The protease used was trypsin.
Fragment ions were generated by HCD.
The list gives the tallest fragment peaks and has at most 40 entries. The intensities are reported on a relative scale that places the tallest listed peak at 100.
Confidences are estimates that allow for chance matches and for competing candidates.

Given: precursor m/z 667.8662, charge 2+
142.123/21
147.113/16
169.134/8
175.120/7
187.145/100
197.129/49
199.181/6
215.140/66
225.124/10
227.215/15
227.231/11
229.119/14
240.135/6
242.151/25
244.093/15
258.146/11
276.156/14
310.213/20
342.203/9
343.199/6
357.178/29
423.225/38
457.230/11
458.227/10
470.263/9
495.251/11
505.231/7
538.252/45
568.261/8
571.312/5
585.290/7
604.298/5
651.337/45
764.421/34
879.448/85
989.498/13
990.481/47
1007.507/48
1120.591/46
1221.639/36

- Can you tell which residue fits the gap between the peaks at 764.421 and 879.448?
  The gap is 115.027, which matches aspartate (D), residue mass 115.027.

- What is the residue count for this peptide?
  The peptide has 11 residues.

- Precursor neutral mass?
  1333.718 Da, where the mass equals 2 times (m/z − 1.00728).

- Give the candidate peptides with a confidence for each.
  ITLQDILDFEK, 99%

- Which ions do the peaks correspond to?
  147.113 -> y1 | 276.156 -> y2 | 423.225 -> y3 | 538.252 -> y4 | 651.337 -> y5 | 764.421 -> y6 | 879.448 -> y7 | 1007.507 -> y8 | 1120.591 -> y9 | 1221.639 -> y10 | 215.140 -> b2 | 571.312 -> b5 | 258.146 -> y2-H2O | 989.498 -> y8-H2O | 990.481 -> y8-NH3 | 495.251 -> y8-H2O^2 | 197.129 -> b2-H2O | 310.213 -> b3-H2O | 187.145 -> a2 | 229.119 -> int DI | 242.151 -> int LQ | 244.093 -> int QD | 342.203 -> int DIL | 343.199 -> int TLQ | 357.178 -> int LQD | 457.230 -> int DILD | 458.227 -> int TLQD | 470.263 -> int LQDI | 505.231 -> int LDFE

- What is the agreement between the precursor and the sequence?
  The calculated m/z is 667.8637, so the error is +3.7 ppm.

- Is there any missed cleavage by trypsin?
  None.